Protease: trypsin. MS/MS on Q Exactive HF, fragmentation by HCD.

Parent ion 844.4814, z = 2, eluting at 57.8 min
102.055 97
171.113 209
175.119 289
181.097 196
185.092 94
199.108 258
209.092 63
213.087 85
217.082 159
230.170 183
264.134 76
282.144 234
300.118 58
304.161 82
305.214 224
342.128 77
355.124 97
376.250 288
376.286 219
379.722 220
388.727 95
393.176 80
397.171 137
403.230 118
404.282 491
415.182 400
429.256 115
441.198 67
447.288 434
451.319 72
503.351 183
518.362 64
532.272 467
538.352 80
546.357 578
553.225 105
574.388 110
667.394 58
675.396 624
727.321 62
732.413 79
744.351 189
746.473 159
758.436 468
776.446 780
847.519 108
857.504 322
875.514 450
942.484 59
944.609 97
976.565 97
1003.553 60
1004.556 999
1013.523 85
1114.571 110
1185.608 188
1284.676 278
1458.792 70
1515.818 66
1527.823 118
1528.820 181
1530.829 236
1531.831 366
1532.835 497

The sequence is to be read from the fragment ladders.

Precursor m/z 844.4814 at 2+ works out to 1686.948 Da neutral mass.

Here is the y series, read from the C-terminus and starting from water plus a proton (19.018):
y1 175.119: +156.101 = R
y2 304.161: +129.042 = E
y3 403.230: +99.069 = V
y4 532.272: +129.042 = E
y6 744.351: +212.079 = a gap consistent with D + P
y8 942.484: +198.133 = perhaps V + V
y9 1013.523: +71.039 = A
y10 1114.571: +101.048 = T
y11 1185.608: +71.037 = A
y12 1284.676: +99.068 = V
Step from the last y ion to MH+: 403.28 = V with the terminal +304.21

b series, N-terminal residue first, counted from a proton (1.007):
b1 404.282: +403.275 = V with the terminal +304.21
b2 503.351: +99.069 = V
b3 574.388: +71.037 = A
b5 746.473: +172.085 = a gap consistent with A + T
b7 944.609: +198.136 = perhaps V + V

That gives (+304.21)-VVATA(198.136 Da)(212.079 Da)EVER; these steps do not settle the rest.

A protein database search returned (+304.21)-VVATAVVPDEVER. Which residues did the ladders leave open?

VV accounts for the 198.136 gap (calc. 198.137).
PD accounts for the 212.079 gap (calc. 212.080).
The whole peptide comes to 1686.948 Da, against 1686.948 measured.

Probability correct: 0.99
Ions assigned:
102.06  imm E
175.12  y1
304.16  y2
305.21  intact tag
342.13  int. PDE
376.29  a1
403.23  y3
404.28  b1
441.20  int. VPDE
503.35  b2
532.27  y4
574.39  b3
727.32  y6-NH3
744.35  y6
746.47  b5
942.48  y8
944.61  b7
1013.52  y9
1114.57  y10
1185.61  y11
1284.68  y12